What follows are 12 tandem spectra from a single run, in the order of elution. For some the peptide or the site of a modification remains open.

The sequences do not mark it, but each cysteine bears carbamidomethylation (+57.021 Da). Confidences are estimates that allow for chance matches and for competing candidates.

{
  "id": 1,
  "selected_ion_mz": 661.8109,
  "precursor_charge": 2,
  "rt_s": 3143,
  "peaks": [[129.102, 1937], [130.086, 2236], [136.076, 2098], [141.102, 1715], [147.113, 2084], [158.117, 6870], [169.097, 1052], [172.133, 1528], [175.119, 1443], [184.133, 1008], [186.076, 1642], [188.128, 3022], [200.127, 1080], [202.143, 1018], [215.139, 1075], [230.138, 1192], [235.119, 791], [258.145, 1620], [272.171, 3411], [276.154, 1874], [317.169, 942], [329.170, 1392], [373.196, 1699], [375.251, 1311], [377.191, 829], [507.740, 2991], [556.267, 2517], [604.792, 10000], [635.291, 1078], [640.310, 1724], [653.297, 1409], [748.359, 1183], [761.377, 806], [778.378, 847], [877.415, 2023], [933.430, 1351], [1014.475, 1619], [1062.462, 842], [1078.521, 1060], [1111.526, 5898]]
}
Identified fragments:
ion	m/z
y1+	147.11
y2+	276.15
y5+	635.29
y7+	877.42
y8+	1014.48
y8++	507.74
y9+	1111.53
y9++	556.27
y10++	604.79
y1-H2O+	129.10
y1-NH3+	130.09
y2-H2O+	258.15
precursor-NH3++	653.30
internal-LT	215.14
internal-PH	235.12
Interpretation: [Carbamyl]-APPHELTEEEK
Estimated confidence: 0.99

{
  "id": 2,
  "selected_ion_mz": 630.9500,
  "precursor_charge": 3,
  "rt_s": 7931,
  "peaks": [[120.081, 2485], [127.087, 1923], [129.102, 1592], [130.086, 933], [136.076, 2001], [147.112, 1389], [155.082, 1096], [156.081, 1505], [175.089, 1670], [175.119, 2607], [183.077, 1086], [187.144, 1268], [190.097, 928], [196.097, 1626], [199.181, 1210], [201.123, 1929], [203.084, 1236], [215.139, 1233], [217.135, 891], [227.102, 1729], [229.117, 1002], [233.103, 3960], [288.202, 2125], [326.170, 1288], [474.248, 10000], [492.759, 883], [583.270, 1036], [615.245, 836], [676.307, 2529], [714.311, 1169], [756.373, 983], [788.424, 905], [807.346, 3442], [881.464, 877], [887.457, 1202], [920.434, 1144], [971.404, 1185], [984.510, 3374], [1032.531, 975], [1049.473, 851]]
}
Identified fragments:
ion	m/z
y1+	175.12
y4+	474.25
y6+	676.31
y7+	807.35
y8+	920.43
y9+	1049.47
b2+	203.08
b6+	615.25
b7+	714.31
b9+	971.40
y4-NH3++	229.12
a2+	175.09
internal-PEV	326.17
internal-PEVQQ[Deamidated]	583.27
Interpretation: AMADPEVQQ[Deamidated]IMSDPAMR
Estimated confidence: 0.95

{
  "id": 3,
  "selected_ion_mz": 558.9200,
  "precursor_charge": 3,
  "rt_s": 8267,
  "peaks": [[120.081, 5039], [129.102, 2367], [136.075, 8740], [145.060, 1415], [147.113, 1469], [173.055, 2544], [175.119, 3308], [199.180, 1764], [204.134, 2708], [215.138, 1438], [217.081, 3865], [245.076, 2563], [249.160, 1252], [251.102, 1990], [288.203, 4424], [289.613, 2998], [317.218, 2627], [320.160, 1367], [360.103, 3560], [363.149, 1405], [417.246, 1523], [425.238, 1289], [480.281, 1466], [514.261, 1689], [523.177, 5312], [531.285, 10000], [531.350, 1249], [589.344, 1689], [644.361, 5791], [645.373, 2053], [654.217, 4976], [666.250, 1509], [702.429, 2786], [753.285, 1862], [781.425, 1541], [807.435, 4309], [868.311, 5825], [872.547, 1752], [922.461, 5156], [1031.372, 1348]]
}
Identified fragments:
ion	m/z
y1+	175.12
y2+	288.20
y3+	417.25
y4+	531.29
y5+	644.36
y6+	807.44
y7+	922.46
b2+	245.08
b4+	523.18
b5+	654.22
b6+	753.29
b7+	868.31
b8+	1031.37
y4-NH3+	514.26
a2+	217.08
Imm-Y	136.08
Interpretation: [Acetyl]-SDYDMVDYLNELR
Estimated confidence: 0.90

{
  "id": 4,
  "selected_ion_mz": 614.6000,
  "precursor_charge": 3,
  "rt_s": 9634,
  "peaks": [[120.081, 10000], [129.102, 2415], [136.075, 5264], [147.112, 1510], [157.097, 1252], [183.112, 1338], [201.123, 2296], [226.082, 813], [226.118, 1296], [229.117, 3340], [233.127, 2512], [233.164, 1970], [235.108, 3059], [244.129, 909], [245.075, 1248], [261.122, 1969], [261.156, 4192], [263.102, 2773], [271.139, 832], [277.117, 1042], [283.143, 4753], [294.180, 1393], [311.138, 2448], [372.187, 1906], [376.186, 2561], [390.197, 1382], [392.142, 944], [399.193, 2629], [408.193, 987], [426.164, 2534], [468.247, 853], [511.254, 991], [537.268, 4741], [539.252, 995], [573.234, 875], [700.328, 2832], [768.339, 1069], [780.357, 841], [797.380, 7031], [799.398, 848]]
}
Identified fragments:
ion	m/z
y1+	147.11
y2+	261.16
y3+	390.20
y4+	537.27
y5+	700.33
y6+	797.38
y6++	399.19
b2+	229.12
b3+	376.19
b4+	539.25
y1-H2O+	129.10
y2-NH3+	244.13
y3-H2O+	372.19
y6-NH3+	780.36
a2+	201.12
a4+	511.25
internal-PY-CO	233.13
internal-DF-CO	235.11
internal-DE	245.08
internal-PY	261.12
internal-DF	263.10
internal-FE	277.12
internal-FY-CO	283.14
internal-FY	311.14
internal-FDE	392.14
internal-PYF	408.19
internal-DFY	426.16
internal-DFYF	573.23
Imm-F	120.08
Imm-Y	136.08
Interpretation: IDFYFDEN[Deamidated]PYFENK
Estimated confidence: 0.95

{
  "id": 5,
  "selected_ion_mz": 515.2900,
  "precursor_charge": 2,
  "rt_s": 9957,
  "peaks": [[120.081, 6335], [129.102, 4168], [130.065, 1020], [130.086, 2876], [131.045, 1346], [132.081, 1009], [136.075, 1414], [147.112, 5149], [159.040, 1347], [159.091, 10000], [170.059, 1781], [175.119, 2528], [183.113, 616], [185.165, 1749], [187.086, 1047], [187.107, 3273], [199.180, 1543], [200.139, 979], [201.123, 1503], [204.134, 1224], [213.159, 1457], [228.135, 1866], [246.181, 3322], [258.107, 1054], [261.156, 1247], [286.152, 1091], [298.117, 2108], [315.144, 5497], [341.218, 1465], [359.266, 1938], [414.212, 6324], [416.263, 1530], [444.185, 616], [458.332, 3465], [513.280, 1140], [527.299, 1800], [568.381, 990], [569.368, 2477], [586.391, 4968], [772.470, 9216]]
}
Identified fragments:
ion	m/z
y1+	147.11
y2+	246.18
y3+	359.27
y4+	458.33
y5+	586.39
y6+	772.47
b1+	159.04
b2+	258.11
b3+	444.19
y1-H2O+	129.10
y1-NH3+	130.09
y5-NH3+	569.37
a1+	131.05
internal-VI-CO	185.17
internal-QV-CO	200.14
internal-VI	213.16
internal-QV	228.14
internal-VW	286.15
internal-WQ	315.14
internal-QVI	341.22
internal-VWQ	414.21
internal-VWQV	513.28
internal-WQVI	527.30
Imm-W	159.09
Interpretation: [Carbamyl]-DVWQVIVK
Estimated confidence: 0.99

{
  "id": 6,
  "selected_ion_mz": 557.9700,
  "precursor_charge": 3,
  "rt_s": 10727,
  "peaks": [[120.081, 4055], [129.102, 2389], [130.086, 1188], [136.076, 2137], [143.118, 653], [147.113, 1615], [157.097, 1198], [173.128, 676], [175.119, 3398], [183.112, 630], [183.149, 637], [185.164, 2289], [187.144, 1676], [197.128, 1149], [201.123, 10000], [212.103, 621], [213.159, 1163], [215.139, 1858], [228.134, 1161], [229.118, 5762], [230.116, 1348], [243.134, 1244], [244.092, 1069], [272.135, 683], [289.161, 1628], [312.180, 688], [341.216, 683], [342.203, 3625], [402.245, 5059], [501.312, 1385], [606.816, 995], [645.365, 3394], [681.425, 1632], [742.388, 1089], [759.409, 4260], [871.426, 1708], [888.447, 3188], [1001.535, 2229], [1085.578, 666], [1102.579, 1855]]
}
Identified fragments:
ion	m/z
y1+	175.12
y2+	289.16
y3+	402.25
y4+	501.31
y6+	645.37
y7+	759.41
y8+	888.45
y9+	1001.54
y10+	1102.58
b2+	229.12
b3+	342.20
y2-NH3+	272.14
y7-NH3+	742.39
y8-NH3+	871.43
y11-H2O++	606.82
a2+	201.12
internal-GV-CO	129.10
internal-GV	157.10
internal-LV-CO	185.16
internal-TL-CO	187.14
internal-TL-H2O	197.13
internal-LV	213.16
internal-TL	215.14
internal-VQ	228.13
internal-LE	243.13
internal-EN	244.09
internal-LVQ	341.22
Interpretation: DLLVQTLENSGVLNR picked at isotope +1
Estimated confidence: 0.90

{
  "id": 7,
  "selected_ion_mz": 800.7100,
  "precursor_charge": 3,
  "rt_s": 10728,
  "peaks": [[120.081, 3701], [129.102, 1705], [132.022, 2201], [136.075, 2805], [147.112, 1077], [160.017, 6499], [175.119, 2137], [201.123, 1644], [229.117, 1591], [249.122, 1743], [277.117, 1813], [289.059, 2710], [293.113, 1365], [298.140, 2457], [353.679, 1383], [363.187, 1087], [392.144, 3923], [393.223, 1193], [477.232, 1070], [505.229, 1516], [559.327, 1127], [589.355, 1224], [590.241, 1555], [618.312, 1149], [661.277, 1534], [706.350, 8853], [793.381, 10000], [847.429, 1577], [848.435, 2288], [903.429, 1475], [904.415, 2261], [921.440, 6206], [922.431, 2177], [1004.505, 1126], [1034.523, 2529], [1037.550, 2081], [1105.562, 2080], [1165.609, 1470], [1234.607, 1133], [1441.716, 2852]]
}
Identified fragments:
ion	m/z
y1+	175.12
y3+	393.22
y6+	706.35
y6++	353.68
y7+	793.38
y8+	921.44
y9+	1034.52
y10+	1105.56
y11+	1234.61
y18++	1004.51
b2+	277.12
b3+	392.14
b4+	505.23
b5+	618.31
y8-H2O+	903.43
y8-NH3+	904.42
a2+	249.12
a4+	477.23
internal-LS	201.12
internal-DL	229.12
internal-EY	293.11
internal-PAE	298.14
internal-PAEYE	590.24
internal-PAEYEA	661.28
Imm-F	120.08
Imm-Y	136.08
Interpretation: FEDLLSPAEYEALQSPSEAFR picked at isotope +1
Estimated confidence: 0.90

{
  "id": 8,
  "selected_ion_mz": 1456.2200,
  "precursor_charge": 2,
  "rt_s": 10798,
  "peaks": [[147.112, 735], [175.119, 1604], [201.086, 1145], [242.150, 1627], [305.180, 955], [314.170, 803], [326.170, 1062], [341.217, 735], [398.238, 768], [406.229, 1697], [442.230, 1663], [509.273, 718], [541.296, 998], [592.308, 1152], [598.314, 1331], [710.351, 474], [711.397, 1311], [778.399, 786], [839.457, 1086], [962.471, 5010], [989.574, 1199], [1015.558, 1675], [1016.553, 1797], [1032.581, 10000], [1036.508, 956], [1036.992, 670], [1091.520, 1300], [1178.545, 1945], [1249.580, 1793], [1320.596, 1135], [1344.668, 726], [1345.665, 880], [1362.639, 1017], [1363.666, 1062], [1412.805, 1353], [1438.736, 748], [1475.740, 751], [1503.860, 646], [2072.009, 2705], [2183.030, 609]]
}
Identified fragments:
ion	m/z
y1+	147.11
y3+	305.18
y4+	406.23
y5+	592.31
y6+	778.40
y8+	962.47
y9+	1091.52
y10+	1178.55
y11+	1249.58
y13+	1475.74
y19+	2072.01
y19++	1036.51
b2+	201.09
b3+	314.17
b4+	442.23
b5+	541.30
b6+	598.31
b7+	711.40
b8+	839.46
y12-H2O+	1344.67
y20-NH3+	2183.03
internal-IQ	242.15
internal-IQV	341.22
internal-IQVG	398.24
y12-H2O+ isotope	1345.67
Interpretation: AEIQVGLQPGQGEQLLASEPSWWTTGK picked at isotope +1
Estimated confidence: 0.65
Runners-up: AEIQVGLQ[Deamidated]PGQGEQLLASEPSWWTTGK 0.10; AEIQVGLQPGQGEQ[Deamidated]LLASEPSWWTTGK 0.05; AEIQVGLQPGQ[Deamidated]GEQLLASEPSWWTTGK 0.05

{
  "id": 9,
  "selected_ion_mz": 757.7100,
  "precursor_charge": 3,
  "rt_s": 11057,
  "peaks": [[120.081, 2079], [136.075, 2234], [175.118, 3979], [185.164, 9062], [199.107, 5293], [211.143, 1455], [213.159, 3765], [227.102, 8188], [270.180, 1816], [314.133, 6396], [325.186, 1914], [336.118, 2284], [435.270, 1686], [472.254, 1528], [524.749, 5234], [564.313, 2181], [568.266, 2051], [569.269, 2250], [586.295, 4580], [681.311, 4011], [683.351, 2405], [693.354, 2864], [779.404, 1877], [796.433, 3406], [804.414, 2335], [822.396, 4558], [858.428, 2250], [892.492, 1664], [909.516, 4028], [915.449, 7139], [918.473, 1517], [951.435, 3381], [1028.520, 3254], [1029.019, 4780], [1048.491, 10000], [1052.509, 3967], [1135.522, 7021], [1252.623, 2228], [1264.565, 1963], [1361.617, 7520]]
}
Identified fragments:
ion	m/z
y1+	175.12
y3+	435.27
y4+	564.31
y5+	693.35
y6+	822.40
y7+	951.44
y8+	1048.49
y8++	524.75
y9+	1135.52
y9++	568.27
y10+	1264.57
y11+	1361.62
y11++	681.31
b5+	472.25
b6+	586.30
b7+	683.35
b8+	796.43
b9+	909.52
b6-NH3+	569.27
b8-NH3+	779.40
b9-NH3+	892.49
internal-PE-CO	199.11
internal-PL	211.14
internal-PE	227.10
internal-PES	314.13
internal-NPL	325.19
Imm-F	120.08
Interpretation: GPAFVNPLIPESPEEEELFR picked at isotope +1
Estimated confidence: 0.90

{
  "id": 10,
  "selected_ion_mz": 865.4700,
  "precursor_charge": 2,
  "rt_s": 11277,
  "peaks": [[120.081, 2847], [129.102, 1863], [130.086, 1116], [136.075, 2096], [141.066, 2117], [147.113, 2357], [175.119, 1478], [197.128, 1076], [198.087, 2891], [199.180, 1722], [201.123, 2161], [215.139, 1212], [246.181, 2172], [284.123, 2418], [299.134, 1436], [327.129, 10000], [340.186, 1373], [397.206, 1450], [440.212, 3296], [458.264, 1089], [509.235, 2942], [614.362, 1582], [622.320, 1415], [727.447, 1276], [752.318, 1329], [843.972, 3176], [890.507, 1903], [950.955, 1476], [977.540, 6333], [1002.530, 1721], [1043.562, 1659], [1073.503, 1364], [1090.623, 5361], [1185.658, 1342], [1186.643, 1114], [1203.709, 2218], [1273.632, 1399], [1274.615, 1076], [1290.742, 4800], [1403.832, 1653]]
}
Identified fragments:
ion	m/z
y1+	147.11
y2+	246.18
y4+	458.26
y5+	614.36
y6+	727.45
y7+	890.51
y8+	977.54
y9+	1090.62
y10+	1203.71
y11+	1290.74
y12+	1403.83
b1+	141.07
b2+	198.09
b3+	327.13
b4+	440.21
y1-H2O+	129.10
y1-NH3+	130.09
b5-H2O+	509.24
b6-H2O+	622.32
a3+	299.13
internal-LS	201.12
Imm-Y	136.08
Interpretation: [Carbamyl]-PGELSLLSYIRPDVK
Estimated confidence: 0.99

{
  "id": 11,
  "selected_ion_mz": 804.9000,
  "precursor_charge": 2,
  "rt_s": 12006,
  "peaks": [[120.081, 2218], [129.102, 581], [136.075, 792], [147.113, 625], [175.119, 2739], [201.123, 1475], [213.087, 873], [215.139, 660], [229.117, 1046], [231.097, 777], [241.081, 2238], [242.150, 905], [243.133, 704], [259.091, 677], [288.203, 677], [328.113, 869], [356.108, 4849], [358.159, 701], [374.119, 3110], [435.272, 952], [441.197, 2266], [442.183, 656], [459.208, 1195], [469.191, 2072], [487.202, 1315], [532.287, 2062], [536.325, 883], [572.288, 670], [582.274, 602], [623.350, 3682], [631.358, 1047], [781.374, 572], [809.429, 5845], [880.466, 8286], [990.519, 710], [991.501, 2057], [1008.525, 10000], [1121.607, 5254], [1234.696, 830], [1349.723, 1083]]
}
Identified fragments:
ion	m/z
y1+	175.12
y2+	288.20
y3+	435.27
y5+	623.35
y6+	809.43
y7+	880.47
y8+	1008.53
y9+	1121.61
y10+	1234.70
y11+	1349.72
b2+	259.09
b3+	374.12
b4+	487.20
y8-H2O+	990.52
y8-NH3+	991.50
b2-H2O+	241.08
b3-H2O+	356.11
b4-H2O+	469.19
b5-H2O+	582.27
b7-H2O+	781.37
a2+	231.10
a4+	459.21
internal-DL-CO	201.12
internal-DL	229.12
internal-LQ	242.15
internal-EDL	358.16
Imm-F	120.08
Interpretation: EEDLLQAWSTFIR picked at isotope +1
Estimated confidence: 0.90

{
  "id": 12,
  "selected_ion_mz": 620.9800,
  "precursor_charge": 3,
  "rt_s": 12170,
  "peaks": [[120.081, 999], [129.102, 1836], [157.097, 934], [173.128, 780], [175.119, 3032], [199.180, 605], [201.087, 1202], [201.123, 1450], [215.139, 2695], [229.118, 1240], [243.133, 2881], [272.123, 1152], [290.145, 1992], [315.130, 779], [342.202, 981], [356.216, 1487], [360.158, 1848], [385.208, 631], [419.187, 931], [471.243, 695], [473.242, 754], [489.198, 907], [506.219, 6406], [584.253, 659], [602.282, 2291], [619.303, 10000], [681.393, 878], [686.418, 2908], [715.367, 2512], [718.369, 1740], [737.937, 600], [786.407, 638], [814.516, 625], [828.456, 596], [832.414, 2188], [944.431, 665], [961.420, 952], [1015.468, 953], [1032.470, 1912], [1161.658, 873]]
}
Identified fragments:
ion	m/z
y1+	175.12
y2+	290.15
y3+	419.19
y4+	506.22
y5+	619.30
y6+	718.37
y7+	832.41
b2+	243.13
b3+	356.22
b5+	602.28
b6+	715.37
b7+	828.46
y8-NH3+	944.43
y9-NH3+	1015.47
a2+	215.14
internal-LS-CO	173.13
internal-AE	201.09
internal-LS	201.12
internal-DI	229.12
internal-AEN	315.13
internal-DII	342.20
internal-LMD	360.16
internal-LMDI	473.24
internal-ELMD	489.20
Interpretation: LELMDIIAENVLSEDR picked at isotope +1
Estimated confidence: 0.90

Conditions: Sample organism: Homo sapiens. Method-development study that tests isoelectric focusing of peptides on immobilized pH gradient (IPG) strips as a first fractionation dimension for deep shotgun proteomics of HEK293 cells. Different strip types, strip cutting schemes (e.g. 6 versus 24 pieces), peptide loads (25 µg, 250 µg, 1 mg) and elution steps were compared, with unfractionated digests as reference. HEK293 protein digest; peptides focused on 7 cm IPG strips (pH 3-10 linear or other gradients), strips cut into pieces, peptides eluted and analysed by LC-MS/MS on a Q Exactive. Sample details: run type: fraction series; strain: HEK293; material: cells; dose: 250 µg peptide; fraction: 02. Protein cleavage by trypsin. Fragmentation by HCD.